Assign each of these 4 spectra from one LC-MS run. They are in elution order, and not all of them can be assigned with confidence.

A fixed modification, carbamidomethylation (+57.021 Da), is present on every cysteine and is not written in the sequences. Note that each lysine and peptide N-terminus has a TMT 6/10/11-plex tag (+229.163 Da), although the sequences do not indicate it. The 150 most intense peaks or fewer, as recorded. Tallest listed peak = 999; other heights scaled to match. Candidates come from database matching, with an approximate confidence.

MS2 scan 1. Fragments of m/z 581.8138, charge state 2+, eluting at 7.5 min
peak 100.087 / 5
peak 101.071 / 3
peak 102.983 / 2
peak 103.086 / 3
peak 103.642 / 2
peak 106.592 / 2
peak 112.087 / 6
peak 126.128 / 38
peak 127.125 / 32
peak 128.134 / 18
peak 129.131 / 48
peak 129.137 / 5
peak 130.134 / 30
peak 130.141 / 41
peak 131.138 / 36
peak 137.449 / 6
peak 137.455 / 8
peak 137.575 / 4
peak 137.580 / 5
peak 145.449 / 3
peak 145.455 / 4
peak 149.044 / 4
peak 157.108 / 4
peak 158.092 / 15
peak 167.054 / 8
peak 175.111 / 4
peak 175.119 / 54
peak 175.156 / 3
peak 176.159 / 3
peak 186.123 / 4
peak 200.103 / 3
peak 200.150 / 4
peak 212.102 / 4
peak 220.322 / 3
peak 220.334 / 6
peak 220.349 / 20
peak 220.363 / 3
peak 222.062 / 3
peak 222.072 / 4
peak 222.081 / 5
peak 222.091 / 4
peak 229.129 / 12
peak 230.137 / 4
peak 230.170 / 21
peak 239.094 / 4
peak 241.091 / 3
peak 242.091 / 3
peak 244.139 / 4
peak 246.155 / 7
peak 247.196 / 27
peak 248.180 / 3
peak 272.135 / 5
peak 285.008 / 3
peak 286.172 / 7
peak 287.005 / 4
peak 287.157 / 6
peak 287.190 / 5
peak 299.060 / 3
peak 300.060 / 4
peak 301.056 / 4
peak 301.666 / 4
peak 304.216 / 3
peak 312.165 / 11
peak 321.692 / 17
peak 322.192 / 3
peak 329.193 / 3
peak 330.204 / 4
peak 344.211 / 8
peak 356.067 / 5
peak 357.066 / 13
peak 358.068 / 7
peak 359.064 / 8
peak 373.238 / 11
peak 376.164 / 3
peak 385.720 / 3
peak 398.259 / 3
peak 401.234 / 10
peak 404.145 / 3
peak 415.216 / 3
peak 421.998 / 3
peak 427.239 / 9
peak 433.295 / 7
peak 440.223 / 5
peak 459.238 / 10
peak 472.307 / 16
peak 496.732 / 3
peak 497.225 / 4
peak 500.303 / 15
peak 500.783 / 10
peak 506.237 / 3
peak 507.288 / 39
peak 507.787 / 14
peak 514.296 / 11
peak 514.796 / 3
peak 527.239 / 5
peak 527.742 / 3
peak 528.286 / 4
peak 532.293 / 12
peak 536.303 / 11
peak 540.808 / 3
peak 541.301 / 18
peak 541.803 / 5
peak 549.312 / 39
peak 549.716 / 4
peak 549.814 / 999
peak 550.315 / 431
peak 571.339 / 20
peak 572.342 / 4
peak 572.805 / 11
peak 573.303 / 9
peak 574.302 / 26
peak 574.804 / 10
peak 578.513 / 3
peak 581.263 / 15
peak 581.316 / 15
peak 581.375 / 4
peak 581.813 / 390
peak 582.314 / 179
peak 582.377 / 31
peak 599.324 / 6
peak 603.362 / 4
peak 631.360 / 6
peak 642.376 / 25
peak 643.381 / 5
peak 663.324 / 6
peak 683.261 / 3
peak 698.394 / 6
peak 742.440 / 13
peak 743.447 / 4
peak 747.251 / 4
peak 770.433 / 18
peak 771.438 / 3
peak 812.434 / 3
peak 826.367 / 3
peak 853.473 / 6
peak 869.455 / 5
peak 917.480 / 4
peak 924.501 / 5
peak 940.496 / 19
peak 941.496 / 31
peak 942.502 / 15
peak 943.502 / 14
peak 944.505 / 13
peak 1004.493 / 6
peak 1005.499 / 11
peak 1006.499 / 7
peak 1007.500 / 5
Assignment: GNVAAQM(+15.99)AR (prob. 90%)
Peak assignments:
m/z 101.071: imm(Q)
m/z 112.087: imm(R-NH3)
m/z 126.128: tag reporter
m/z 127.125: tag reporter
m/z 128.134: tag reporter
m/z 129.131: tag reporter
m/z 129.137: tag reporter
m/z 130.134: tag reporter
m/z 130.141: tag reporter
m/z 131.138: tag reporter
m/z 157.108: y1-H2O
m/z 158.092: y1-NH3
m/z 175.119: y1
m/z 229.129: y2-NH3
m/z 230.170: intact tag
m/z 246.155: y2
m/z 287.190: b1
m/z 329.193: y3-CH4SO
m/z 373.238: a2
m/z 376.164: y3-NH3
m/z 401.234: b2
m/z 472.307: a3
m/z 500.303: b3
m/z 528.286: y5-CH4SO
m/z 549.814: precursor-CH4SO^2+
m/z 550.315: precursor-CH4SO^2+ 13C
m/z 571.339: b4
m/z 572.342: b4 13C
m/z 572.805: precursor-H2O^2+
m/z 573.303: precursor-H2O^2+ 13C
m/z 581.813: precursor^2+
m/z 582.314: precursor^2+ 13C
m/z 599.324: y6-CH4SO
m/z 642.376: b5
m/z 643.381: b5 13C
m/z 663.324: y6
m/z 698.394: y7-CH4SO
m/z 742.440: a6
m/z 743.447: a6 13C
m/z 770.433: b6
m/z 771.438: b6 13C
m/z 812.434: y8-CH4SO
m/z 853.473: b7-CH4SO

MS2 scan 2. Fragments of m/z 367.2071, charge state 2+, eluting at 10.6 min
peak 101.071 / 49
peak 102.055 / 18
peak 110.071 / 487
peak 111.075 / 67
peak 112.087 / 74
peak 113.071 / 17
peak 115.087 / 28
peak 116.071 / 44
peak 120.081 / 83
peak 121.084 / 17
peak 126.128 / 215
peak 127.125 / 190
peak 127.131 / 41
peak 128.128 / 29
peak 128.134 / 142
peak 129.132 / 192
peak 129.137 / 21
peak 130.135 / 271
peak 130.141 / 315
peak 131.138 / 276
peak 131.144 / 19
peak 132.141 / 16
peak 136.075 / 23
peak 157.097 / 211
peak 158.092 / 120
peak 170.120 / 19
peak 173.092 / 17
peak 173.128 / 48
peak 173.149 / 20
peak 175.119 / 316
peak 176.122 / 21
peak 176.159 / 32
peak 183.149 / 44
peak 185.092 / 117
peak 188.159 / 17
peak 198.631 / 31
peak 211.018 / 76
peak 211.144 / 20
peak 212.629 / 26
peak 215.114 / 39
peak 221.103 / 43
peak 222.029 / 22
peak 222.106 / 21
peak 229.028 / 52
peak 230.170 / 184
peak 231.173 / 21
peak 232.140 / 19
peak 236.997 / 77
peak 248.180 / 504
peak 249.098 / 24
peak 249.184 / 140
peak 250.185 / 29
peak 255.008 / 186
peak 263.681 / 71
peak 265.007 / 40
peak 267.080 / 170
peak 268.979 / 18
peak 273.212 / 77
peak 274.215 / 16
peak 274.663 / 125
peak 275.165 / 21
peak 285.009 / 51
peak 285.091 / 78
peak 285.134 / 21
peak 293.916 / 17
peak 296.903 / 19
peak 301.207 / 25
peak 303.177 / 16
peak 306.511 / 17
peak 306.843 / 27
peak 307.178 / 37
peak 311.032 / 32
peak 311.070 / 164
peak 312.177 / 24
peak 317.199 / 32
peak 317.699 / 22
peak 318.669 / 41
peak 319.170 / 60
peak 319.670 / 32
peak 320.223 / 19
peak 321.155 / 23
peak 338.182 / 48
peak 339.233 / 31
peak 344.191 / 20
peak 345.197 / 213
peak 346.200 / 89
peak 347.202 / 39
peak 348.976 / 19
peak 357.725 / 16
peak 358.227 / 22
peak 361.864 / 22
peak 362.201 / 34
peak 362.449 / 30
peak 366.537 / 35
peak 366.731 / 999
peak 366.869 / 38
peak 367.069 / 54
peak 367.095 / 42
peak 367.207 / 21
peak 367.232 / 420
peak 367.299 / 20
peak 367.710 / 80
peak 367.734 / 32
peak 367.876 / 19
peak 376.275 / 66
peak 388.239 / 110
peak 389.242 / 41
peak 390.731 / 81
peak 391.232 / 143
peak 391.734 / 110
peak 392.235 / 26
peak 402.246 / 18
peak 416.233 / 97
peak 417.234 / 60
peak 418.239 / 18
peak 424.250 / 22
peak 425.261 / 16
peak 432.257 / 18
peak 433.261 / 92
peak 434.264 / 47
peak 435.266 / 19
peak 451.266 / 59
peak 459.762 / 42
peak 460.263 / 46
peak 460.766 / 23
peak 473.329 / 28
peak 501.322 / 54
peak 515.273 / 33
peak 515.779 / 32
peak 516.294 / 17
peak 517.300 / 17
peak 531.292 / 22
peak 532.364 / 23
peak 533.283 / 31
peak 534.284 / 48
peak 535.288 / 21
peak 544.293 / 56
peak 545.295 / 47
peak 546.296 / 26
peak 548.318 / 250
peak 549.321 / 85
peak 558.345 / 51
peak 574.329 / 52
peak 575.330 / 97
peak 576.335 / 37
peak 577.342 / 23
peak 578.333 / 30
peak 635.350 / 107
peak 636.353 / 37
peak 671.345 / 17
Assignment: none found

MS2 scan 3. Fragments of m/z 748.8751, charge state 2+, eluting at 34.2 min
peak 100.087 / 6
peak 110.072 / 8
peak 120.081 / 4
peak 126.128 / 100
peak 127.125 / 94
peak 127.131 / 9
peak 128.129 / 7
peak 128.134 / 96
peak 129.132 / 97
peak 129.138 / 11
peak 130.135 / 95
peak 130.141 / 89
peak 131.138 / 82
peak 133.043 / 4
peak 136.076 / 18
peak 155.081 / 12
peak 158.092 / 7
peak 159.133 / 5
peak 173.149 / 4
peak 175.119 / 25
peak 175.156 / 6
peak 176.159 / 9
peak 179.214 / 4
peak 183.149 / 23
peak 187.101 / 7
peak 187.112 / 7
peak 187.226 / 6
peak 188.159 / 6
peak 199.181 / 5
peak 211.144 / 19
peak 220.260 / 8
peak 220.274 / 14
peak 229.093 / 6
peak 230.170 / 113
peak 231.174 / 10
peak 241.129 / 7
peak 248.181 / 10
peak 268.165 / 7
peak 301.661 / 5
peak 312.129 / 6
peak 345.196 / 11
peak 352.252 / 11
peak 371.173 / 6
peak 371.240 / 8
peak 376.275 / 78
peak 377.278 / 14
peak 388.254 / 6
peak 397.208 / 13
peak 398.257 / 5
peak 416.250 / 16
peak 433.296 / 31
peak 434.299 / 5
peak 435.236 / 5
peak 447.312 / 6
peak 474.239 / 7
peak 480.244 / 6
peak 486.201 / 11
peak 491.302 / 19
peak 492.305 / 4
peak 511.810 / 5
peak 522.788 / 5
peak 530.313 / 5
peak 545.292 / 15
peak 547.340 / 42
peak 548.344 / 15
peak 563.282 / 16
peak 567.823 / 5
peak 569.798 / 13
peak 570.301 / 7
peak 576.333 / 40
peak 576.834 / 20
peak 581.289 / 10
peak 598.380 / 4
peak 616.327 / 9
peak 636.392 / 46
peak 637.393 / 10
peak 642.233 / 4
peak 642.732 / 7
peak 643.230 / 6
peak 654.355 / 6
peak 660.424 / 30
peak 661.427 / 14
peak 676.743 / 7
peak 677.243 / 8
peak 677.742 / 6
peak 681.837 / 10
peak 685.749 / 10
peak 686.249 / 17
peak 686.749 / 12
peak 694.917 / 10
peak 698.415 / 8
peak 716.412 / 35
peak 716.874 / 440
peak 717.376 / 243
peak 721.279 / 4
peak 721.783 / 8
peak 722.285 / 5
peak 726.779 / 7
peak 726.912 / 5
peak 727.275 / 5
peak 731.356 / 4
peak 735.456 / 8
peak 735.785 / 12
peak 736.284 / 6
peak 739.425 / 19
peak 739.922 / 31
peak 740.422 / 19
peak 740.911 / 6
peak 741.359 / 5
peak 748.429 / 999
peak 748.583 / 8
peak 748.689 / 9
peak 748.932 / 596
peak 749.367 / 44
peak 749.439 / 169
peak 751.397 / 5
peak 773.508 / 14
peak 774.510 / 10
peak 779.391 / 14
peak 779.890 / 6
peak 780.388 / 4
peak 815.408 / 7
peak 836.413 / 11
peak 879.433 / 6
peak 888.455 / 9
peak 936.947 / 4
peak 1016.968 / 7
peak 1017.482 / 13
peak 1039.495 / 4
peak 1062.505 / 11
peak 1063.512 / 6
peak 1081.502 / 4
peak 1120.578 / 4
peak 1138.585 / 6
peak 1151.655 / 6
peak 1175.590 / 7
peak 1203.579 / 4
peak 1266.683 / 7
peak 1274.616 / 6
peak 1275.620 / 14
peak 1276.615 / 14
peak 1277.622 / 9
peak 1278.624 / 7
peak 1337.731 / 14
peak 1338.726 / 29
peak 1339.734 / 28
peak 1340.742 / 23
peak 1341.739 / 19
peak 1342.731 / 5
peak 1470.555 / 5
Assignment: WEAYGPELM(+15.99)R (prob. 90%)
Peak assignments:
m/z 126.128: tag reporter
m/z 127.125: tag reporter
m/z 127.131: tag reporter
m/z 128.129: tag reporter
m/z 128.134: tag reporter
m/z 129.132: tag reporter
m/z 129.138: tag reporter
m/z 130.135: tag reporter
m/z 130.141: tag reporter
m/z 131.138: tag reporter
m/z 136.076: imm(Y)
m/z 158.092: y1-NH3
m/z 175.119: y1
m/z 230.170: intact tag
m/z 231.174: intact tag 13C
m/z 371.240: y3-CH4SO
m/z 388.254: a1
m/z 416.250: b1
m/z 435.236: y3
m/z 545.292: b2
m/z 616.327: b3
m/z 654.355: y6-CH4SO
m/z 716.874: precursor-CH4SO^2+
m/z 717.376: precursor-CH4SO^2+ 13C
m/z 751.397: a4
m/z 779.391: b4
m/z 780.388: b4 13C
m/z 836.413: b5
m/z 888.455: y8-CH4SO
m/z 1062.505: b7
m/z 1063.512: b7 13C
m/z 1081.502: y9
m/z 1175.590: b8

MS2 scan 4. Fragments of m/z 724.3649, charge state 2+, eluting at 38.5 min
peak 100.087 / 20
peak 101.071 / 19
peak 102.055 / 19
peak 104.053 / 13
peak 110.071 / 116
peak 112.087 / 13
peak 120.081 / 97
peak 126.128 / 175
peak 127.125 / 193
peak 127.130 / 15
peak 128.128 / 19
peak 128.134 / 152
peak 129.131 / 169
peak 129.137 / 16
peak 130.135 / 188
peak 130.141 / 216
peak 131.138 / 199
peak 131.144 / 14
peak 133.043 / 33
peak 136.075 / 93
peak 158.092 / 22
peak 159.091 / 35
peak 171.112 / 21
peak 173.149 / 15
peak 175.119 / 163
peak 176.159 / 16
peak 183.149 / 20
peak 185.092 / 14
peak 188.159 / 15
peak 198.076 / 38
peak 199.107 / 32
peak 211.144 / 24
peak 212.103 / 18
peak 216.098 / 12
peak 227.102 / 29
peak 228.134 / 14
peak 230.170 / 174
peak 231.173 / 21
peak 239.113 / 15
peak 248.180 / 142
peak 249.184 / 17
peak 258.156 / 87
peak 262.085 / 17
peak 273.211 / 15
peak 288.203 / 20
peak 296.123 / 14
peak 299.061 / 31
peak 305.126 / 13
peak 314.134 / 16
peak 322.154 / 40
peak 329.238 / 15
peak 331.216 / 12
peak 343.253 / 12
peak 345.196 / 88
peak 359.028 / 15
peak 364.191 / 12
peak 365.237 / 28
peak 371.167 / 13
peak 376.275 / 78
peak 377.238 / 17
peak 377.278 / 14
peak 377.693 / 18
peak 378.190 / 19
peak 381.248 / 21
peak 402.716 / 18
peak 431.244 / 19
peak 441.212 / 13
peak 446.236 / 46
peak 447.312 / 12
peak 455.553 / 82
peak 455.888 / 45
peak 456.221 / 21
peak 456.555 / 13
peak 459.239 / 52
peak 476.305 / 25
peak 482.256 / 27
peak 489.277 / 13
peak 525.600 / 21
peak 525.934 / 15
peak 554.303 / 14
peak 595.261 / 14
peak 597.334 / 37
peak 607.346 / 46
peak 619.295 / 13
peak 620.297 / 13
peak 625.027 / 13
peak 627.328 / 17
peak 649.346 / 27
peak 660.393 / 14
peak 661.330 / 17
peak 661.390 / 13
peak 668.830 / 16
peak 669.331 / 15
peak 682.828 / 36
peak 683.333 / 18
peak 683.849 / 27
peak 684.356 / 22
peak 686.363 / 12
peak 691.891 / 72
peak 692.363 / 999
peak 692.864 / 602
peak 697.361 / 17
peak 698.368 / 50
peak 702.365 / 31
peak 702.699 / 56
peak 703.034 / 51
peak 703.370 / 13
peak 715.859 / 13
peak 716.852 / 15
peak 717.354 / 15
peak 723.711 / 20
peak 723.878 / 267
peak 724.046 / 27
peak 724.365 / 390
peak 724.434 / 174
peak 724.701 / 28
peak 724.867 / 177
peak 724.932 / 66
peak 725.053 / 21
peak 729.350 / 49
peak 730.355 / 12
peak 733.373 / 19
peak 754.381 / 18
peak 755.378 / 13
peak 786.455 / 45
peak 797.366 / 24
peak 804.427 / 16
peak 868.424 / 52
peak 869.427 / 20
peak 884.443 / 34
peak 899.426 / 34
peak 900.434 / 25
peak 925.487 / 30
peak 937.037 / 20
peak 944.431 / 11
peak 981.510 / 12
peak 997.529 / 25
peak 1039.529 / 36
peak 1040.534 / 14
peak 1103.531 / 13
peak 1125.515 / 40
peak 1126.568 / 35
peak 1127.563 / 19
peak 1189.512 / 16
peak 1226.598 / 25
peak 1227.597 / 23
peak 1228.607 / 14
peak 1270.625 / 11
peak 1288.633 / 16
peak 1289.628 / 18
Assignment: DNPAAWLEM(+15.99)R (prob. 90%)
Peak assignments:
m/z 102.055: imm(E)
m/z 104.053: imm(M)
m/z 112.087: imm(R-NH3)
m/z 126.128: tag reporter
m/z 127.125: tag reporter
m/z 127.130: tag reporter
m/z 128.128: tag reporter
m/z 128.134: tag reporter
m/z 129.131: tag reporter
m/z 129.137: tag reporter
m/z 130.135: tag reporter
m/z 130.141: tag reporter
m/z 131.138: tag reporter
m/z 131.144: tag reporter
m/z 158.092: y1-NH3
m/z 159.091: imm(W)
m/z 175.119: y1
m/z 230.170: intact tag
m/z 231.173: intact tag 13C
m/z 258.156: y2-CH4SO
m/z 305.126: y2-NH3
m/z 322.154: y2
m/z 345.196: b1
m/z 431.244: a2
m/z 459.239: b2
m/z 627.328: b4
m/z 686.363: y5-CH4SO
m/z 692.363: precursor-CH4SO^2+
m/z 692.864: precursor-CH4SO^2+ 13C
m/z 698.368: b5
m/z 724.365: precursor^2+
m/z 724.867: precursor^2+ 13C
m/z 884.443: b6
m/z 925.487: y8-CH4SO
m/z 997.529: b7
m/z 1039.529: y9-CH4SO
m/z 1040.534: y9-CH4SO 13C
m/z 1103.531: y9
m/z 1126.568: b8
m/z 1127.563: b8 13C

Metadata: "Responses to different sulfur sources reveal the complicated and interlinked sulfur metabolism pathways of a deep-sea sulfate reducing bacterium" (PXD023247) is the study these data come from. The biological source of the sample is Oceanidesulfovibrio marinus. Sample details: run type: fraction series; strain: CS1; material: cells. Proteolysis was carried out with trypsin. Instrument: Q Exactive Plus (fragmentation by HCD).